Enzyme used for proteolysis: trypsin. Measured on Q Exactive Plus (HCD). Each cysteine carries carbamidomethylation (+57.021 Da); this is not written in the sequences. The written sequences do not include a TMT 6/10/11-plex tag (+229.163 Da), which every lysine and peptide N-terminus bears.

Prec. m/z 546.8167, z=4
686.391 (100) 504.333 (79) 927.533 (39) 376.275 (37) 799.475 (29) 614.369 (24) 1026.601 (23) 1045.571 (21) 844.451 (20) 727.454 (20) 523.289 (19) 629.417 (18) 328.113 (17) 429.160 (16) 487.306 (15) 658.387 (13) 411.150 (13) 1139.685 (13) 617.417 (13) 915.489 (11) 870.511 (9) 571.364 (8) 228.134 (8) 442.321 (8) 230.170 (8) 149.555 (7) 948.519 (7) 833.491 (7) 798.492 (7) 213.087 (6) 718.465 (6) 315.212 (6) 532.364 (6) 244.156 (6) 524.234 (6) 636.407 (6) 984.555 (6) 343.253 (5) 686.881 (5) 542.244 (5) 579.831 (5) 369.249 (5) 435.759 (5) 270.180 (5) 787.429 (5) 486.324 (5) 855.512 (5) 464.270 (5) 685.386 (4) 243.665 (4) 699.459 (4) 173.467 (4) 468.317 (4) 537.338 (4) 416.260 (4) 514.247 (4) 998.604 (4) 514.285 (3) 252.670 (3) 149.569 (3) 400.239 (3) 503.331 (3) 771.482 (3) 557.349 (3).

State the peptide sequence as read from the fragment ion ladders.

The precursor has m/z 546.8167 and charge 4+, which gives a neutral mass of 2183.238 Da.

We read the y series from the C-terminus, starting from water plus a proton (19.018):
y1 376.275: +357.257 = K(+229.16)
y2 504.333: +128.058 = Q
y3 617.417: +113.084 = L/I
y4 718.465: +101.048 = T
y5 833.491: +115.026 = D
y6 948.519: +115.028 = D
y7 1045.571: +97.052 = P
The whole peptide (MH+) lies 1138.67 above the last y ion, matching an unresolved gap

The b ladder begins at 1.007 (a proton) and is read from the N-terminus:
b1 343.253: +342.246 = L/I with the terminal +229.16
b2 442.321: +99.068 = V
b3 571.364: +129.043 = E
b4 686.391: +115.027 = D
b5 799.475: +113.084 = L/I
b6 870.511: +71.036 = A
b7 927.533: +57.022 = G
b8 1026.601: +99.068 = V
b9 1139.685: +113.084 = L/I

Sequence matched: IVEDIAGVIPDDTIQK (theoretical mass 2183.245 Da). The ladders do not distinguish L from I.

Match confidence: 0.99
Peak annotations:
213.087 internal PD
228.134 internal AGV
230.170 cleaved tag
244.156 y2-NH3²⁺
252.670 y2²⁺
270.180 internal GVI
328.113 internal PDD
343.253 b1
376.275 y1
429.160 internal PDDT
442.321 b2
486.324 y2-H2O
487.306 y2-NH3
504.333 y2
514.285 y7-H2O²⁺
523.289 y7²⁺
542.244 internal PDDTI
571.364 b3
579.831 y8²⁺
617.417 y3
686.391 b4
718.465 y4
771.482 a5
799.475 b5
833.491 y5
870.511 b6
927.533 b7
948.519 y6
998.604 a8
1026.601 b8
1045.571 y7
1139.685 b9